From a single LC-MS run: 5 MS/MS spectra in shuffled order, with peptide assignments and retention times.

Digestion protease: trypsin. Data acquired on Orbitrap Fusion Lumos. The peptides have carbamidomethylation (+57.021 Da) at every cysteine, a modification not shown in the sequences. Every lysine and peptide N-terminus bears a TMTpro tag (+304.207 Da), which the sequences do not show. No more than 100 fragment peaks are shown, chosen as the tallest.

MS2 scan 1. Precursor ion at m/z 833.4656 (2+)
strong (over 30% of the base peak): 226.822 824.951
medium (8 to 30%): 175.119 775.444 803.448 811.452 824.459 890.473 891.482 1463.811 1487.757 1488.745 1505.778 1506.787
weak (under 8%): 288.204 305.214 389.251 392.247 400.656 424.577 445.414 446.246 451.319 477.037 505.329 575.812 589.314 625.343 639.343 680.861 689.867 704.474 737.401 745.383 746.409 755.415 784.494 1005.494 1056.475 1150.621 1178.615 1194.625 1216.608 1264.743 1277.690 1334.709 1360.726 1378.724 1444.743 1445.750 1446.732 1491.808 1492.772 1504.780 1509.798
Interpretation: SLRDDTWVTLR [0.99]
Peak assignments: y1 (175.119); y2 (288.204); intact tag (305.214); y3 (389.251); b1 (392.247); b5 2+ (446.246); b2 (505.329); b8 2+ (639.343); b9-H2O 2+ (680.861); b9 2+ (689.867); b10-H2O 2+ (737.401); b10 2+ (746.409); y6 (775.444); precursor-H2O 2+ (824.459); precursor-NH3 2+ (824.951); y7 (890.473); b5 (891.482); y8 (1005.494); a7 (1150.621); b7 (1178.615); b8 (1277.690); b9-H2O (1360.726); b9 (1378.724); a10 (1463.811); b10 (1491.808)
Elution time: 64.3 minutes

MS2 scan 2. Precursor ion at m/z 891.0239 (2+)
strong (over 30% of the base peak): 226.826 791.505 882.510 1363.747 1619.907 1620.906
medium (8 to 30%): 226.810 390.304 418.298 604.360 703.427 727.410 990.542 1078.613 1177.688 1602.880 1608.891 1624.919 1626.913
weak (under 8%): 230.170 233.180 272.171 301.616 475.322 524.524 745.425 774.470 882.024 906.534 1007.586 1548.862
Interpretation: LGEVATDSKPR [0.99]
Peak assignments: y2 (272.171); a1 (390.304); b1 (418.298); b2 (475.322); b3 (604.360); b4 (703.427); b5 (774.470); y4 (791.505); precursor-H2O 2+ (882.024); precursor-NH3 2+ (882.510); y5 (906.534); b7 (990.542); y6 (1007.586); y7 (1078.613); y8 (1177.688); y10 (1363.747)
Elution time: 50.4 minutes

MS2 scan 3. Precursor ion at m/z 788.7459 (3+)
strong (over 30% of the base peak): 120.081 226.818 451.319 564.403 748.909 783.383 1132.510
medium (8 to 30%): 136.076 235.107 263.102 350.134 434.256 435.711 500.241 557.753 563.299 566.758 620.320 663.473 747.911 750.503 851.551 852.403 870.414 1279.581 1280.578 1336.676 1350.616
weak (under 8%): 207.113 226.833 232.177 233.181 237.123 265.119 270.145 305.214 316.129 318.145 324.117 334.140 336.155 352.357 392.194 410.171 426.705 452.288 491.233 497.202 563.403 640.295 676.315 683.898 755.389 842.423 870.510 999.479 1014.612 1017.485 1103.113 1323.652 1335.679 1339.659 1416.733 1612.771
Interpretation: EEGYSFDFAYTSVLK [0.99]
Peak assignments: imm. F (120.081); imm. Y (136.076); internal SF-CO (207.113); internal SF (235.107); internal YT-CO (237.123); internal FD (263.102); internal YT (265.119); intact tag (305.214); internal AYT-H2O (318.145); internal DFA (334.140); internal AYT (336.155); internal EGY (350.134); internal FDF (410.171); b1 (434.256); y1 (451.319); internal SFDF (497.202); b2 (563.299); y2 (564.403); b3 (620.320); y3 (663.473); y10 2+ (747.911); y4 (750.503); a4 (755.389); b4 (783.383); a5 (842.423); y5 (851.551); b5-H2O (852.403); b5 (870.414); b6-H2O (999.479); y6 (1014.612); b6 (1017.485); b7 (1132.510); b8 (1279.581); b8 M+1 (1280.578); b9 (1350.616)
Elution time: 85.9 minutes

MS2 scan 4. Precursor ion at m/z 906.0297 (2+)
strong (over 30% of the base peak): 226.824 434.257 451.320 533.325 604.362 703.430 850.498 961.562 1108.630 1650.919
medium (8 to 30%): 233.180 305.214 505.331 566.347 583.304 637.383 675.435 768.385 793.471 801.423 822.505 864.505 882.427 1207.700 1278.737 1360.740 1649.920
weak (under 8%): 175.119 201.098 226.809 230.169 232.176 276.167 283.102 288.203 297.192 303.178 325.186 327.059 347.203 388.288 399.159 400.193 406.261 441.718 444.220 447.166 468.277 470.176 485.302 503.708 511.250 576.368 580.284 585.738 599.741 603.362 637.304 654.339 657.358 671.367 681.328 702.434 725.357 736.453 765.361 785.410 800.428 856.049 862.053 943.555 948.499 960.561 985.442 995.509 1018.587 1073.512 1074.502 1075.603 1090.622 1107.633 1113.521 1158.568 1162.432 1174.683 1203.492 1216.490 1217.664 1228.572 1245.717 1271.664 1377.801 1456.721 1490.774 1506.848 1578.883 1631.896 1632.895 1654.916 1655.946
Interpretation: EVAVFPAGVADK [0.99]
Peak assignments: intact tag (305.214); internal PAGV (325.186); a1 (406.261); b1 (434.257); y1 (451.320); a2 (505.331); internal PAGVAD (511.250); b2 (533.325); y2 (566.347); a3 (576.368); b3 (604.362); y3 (637.383); a4 (675.435); b4 (703.430); y4 (736.453); y5 (793.471); a5 (822.505); b5 (850.498); y6 (864.505); y7-H2O (943.555); y7 (961.562); b7 (1018.587); b8 (1075.603); y8-H2O (1090.622); y8 (1108.630); b9 (1174.683); y9 (1207.700); b10 (1245.717); y10 (1278.737); b11 (1360.740); y11 (1377.801)
Elution time: 72.1 minutes

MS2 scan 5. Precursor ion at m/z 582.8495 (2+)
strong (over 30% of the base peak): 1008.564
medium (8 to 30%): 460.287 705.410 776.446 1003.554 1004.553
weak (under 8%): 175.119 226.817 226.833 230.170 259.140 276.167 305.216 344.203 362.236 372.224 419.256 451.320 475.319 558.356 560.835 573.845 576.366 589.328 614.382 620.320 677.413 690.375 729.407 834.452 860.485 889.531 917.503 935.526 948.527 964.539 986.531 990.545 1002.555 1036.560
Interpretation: GLTEALTR [0.99]
Peak assignments: y1 (175.119); y2-NH3 (259.140); y2 (276.167); intact tag (305.216); b1 (362.236); y3-NH3 (372.224); y4 (460.287); b2 (475.319); b3-H2O (558.356); precursor-H2O 2+ (573.845); b3 (576.366); y5 (589.328); a4 (677.413); y6 (690.375); b4 (705.410); b5 (776.446); b6 (889.531)
Elution time: 56.1 minutes